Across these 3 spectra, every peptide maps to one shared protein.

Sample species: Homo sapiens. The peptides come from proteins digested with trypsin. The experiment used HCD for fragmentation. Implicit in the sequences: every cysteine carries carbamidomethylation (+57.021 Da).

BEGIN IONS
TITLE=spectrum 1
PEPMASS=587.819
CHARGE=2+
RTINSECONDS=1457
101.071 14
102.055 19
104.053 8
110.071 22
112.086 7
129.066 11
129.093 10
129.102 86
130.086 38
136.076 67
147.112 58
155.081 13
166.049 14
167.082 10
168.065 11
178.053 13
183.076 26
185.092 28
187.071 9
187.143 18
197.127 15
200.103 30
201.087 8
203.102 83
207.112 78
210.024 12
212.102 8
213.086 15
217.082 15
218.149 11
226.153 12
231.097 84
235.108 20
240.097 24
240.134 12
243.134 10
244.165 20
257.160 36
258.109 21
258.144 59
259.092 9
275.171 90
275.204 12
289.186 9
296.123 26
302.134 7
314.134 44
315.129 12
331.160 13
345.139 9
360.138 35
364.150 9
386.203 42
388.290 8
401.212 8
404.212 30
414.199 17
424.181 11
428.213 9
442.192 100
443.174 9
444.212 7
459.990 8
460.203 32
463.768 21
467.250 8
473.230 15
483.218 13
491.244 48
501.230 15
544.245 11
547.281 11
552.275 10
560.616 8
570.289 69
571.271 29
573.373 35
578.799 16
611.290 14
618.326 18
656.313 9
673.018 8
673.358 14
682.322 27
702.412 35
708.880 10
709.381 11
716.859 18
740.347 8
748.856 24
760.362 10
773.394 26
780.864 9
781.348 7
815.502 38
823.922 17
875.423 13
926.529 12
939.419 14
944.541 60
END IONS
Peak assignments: y1 147.112, y2 275.204, y3 388.290, y5 573.373, y6 702.412, y7 815.502, y8 944.541, b2 231.097, b3 360.138, b4 473.230, y1-H2O 129.102, y1-NH3 130.086, y8-H2O 926.529, y8-H2O 2+ 463.768, b2-H2O 213.086, a2 203.102, internal-EGQ 315.129, internal-LEGQ 428.213, immonium Q 101.071, immonium E 102.055
Proposed peptides:
1. TEELEGQIKK: confident

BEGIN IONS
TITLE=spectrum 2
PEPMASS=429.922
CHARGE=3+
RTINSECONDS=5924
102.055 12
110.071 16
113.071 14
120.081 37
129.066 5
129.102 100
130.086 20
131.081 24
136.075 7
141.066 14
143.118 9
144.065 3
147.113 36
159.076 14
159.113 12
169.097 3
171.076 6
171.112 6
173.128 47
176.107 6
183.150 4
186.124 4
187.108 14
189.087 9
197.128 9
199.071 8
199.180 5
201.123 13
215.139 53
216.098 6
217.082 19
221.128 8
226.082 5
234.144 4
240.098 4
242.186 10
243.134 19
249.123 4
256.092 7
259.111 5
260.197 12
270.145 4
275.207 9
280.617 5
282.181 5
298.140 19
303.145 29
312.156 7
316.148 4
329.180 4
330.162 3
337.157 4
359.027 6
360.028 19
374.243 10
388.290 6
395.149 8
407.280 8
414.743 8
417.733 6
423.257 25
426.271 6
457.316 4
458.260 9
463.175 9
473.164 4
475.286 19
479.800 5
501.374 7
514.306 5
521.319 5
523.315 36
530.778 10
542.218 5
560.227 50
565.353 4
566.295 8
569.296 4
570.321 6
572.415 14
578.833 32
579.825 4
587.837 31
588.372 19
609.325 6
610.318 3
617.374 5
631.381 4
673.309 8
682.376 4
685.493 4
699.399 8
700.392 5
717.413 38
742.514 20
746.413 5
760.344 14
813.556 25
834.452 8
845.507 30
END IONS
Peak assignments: y1 147.113, y2 260.197, y3 374.243, y4 475.286, y5 588.372, y6 717.413, y7 845.507, y7 2+ 423.257, y8 2+ 479.800, y9 2+ 523.315, y10 2+ 587.837, b2 243.134, b3 330.162, b6 700.392, y1-H2O 129.102, y1-NH3 130.086, y2-H2O 242.186, y4-NH3 458.260, y6-H2O 699.399, y7-NH3 2+ 414.743, y9-H2O 2+ 514.306, y10-H2O 2+ 578.833, b3-H2O 312.156, b6-H2O 682.376, a2 215.139, internal-ITN 329.180, immonium E 102.055
Proposed peptides:
1. LESIKEITNLK: confident

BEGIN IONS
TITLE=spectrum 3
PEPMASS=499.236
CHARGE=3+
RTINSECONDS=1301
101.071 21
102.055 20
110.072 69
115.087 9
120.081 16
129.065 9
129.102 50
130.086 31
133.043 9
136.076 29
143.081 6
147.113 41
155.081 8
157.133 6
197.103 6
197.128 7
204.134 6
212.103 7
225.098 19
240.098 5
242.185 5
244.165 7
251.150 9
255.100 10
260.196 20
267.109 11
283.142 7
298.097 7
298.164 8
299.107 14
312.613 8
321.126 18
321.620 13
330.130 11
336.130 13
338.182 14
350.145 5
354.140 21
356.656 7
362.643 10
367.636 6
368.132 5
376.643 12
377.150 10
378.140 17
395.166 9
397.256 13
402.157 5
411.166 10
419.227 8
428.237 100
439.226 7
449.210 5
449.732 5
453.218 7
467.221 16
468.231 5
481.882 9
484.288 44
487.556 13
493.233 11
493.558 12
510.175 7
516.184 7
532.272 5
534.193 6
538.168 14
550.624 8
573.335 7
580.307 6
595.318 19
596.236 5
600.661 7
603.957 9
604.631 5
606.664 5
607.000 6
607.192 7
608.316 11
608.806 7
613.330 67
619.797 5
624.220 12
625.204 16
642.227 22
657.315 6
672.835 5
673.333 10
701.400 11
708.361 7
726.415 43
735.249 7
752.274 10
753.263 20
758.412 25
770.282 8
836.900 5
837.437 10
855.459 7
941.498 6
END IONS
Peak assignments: y1 147.113, y2 260.196, y3 397.256, y4 484.288, y5 613.330, y6 726.415, y8 941.498, y10 2+ 619.797, b3 395.166, b5 642.227, b5 2+ 321.620, b6 770.282, y1-H2O 129.102, y1-NH3 130.086, y2-H2O 242.185, y5-H2O 595.318, y5-H2O 2+ 298.164, y7-NH3 837.437, y7-NH3 2+ 419.227, b2-H2O 240.098, b3-H2O 377.150, b3-NH3 378.140, b4-NH3 538.168, b5-H2O 624.220, b5-NH3 625.204, b5-H2O 2+ 312.613, b6-H2O 752.274, b6-NH3 753.263, b6-H2O 2+ 376.643, a1 101.071, parent-H2O 3+ 493.233, parent-NH3 3+ 493.558, internal-SH-CO 197.103, internal-SH 225.098, internal-HL 251.150, internal-EH 267.109, internal-HC 298.097, internal-ESH-H2O 336.130, internal-SHL 338.182, internal-ESH 354.140, internal-LESH 467.221, immonium E 102.055, immonium H 110.072, immonium C(cam) 133.043
Proposed peptides:
1. QEHCSQLESHLK: confident

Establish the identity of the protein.
Early endosome antigen 1 (EEA1, Q15075).

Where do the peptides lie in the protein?
QEHCSQLESHLK (701-712), TEELEGQIKK (725-734), LESIKEITNLK (1152-1162).

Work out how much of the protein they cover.
33 of the 1411 residues, or 2%.